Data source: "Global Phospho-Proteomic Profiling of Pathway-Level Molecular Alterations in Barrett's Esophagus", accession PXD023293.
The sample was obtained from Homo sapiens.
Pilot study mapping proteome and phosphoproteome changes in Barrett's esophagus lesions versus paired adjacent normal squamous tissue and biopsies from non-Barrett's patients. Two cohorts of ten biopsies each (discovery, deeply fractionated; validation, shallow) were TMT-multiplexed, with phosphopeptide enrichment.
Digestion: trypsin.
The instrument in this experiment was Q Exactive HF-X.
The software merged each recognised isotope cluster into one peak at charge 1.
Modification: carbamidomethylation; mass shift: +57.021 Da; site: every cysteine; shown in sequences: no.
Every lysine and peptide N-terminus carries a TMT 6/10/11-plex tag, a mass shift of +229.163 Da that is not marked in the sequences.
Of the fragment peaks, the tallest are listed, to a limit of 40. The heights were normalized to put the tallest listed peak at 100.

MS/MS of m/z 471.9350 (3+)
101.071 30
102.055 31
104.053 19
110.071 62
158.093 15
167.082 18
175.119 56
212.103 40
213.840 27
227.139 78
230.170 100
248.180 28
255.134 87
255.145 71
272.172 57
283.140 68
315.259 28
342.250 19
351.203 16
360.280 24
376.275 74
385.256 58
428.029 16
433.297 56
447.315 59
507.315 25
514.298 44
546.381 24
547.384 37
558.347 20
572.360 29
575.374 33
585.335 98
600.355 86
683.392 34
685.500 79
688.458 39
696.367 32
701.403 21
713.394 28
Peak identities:
175.119,y1 +R
272.172,y2 +P
385.256,y3 +L
514.298,y4 +E
585.335,y5 +A
713.394,y6 +Q
600.355,b3 +IQE
701.403,b4 +T
158.093,y1-NH3
255.145,y2-NH3
696.367,y6-NH3
683.392,b4-H2O
315.259,a1
572.360,a3
101.071,immonium Q
102.055,immonium E
230.170,cleaved tag
Proposed peptides:
- IQETQAELPR [99%]
Modifications: only the fixed ones; Theoretical neutral mass: 1412.7826 Da; Precursor mass error: +0.4 ppm; Share of listed intensity explained: 46%; Bond coverage: 7 of 9; Protein's organism: Homo sapiens; Measured neutral mass: 1412.783 Da; Order not fixed by the main ion series: I1-E3